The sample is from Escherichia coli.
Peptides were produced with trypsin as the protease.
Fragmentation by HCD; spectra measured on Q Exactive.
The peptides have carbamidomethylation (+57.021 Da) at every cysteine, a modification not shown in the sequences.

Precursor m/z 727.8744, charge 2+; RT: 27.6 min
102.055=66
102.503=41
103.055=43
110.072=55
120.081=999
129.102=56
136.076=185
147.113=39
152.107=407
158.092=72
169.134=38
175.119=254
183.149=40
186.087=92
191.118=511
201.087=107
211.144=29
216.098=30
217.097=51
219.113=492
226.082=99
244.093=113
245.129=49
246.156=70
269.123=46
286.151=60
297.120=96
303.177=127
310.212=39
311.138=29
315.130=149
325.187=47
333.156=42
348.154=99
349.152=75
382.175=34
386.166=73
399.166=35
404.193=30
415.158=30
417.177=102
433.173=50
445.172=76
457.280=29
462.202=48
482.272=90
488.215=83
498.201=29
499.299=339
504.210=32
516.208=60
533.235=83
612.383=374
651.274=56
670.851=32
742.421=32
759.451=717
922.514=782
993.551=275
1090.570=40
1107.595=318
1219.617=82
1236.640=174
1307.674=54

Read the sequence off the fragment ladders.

A precursor at m/z 727.8744 with charge 2+ means a neutral mass of 1453.734 Da.

Start at 19.018 (water plus a proton) and follow the y series from the C-terminus:
y1 175.119: +156.101 = R
y2 303.177: +128.058 = Q
y? 499.299: +196.122 = a gap (could be P + V, in either order)
y? 612.383: +113.084 = L/I
y? 759.451: +147.068 = F
y? 922.514: +163.063 = Y
y? 993.551: +71.037 = A
y? 1107.595: +114.044 = N
y? 1236.640: +129.045 = E
y? 1307.674: +71.034 = A
Mass difference, last y ion to MH+: 147.07 = F

b ladder, starting at 1.007 for a proton, read from the N-terminus:
b2 219.113: +218.106 = a gap (could be A + F, in either order)
b3 348.154: +129.041 = E
b4 462.202: +114.048 = N
b5 533.235: +71.033 = A

The steps fix FAENAYFL(196.122 Da)QR, where a mass stands for residues that they leave open. Each L may be isoleucine.

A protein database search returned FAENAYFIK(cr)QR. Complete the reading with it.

- K(cr): calculated 196.121, observed 196.122
The peptide's calculated mass is 1453.735 Da.

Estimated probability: 0.99
Matched peaks: 102.055 [E immonium], 120.081 [F immonium], 136.076 [Y immonium], 158.092 [y1-NH3], 175.119 [y1], 186.087 [int(NA)], 191.118 [a2], 201.087 [int(AE)], 216.098 [int(EN-CO)], 219.113 [b2], 226.082 [int(EN-H2O)], 244.093 [int(EN)], 286.151 [y2-NH3], 297.120 [int(AEN-H2O)], 303.177 [y2], 310.212 [int(IK(cr))], 311.138 [int(YF)], 315.130 [int(AEN)], 325.187 [int(K(cr)Q)], 348.154 [b3], 349.152 [int(NAY)], 382.175 [int(AYF)], 386.166 [int(AENA)], 445.172 [b4-NH3], 457.280 [int(FIK(cr))], 462.202 [b4], 482.272 [y3-NH3], 499.299 [y3], 516.208 [b5-NH3], 533.235 [b5], 612.383 [y4], 742.421 [y5-NH3], 759.451 [y5], 922.514 [y6], 993.551 [y7], 1090.570 [y8-NH3], 1107.595 [y8], 1219.617 [y9-NH3], 1236.640 [y9], 1307.674 [y10]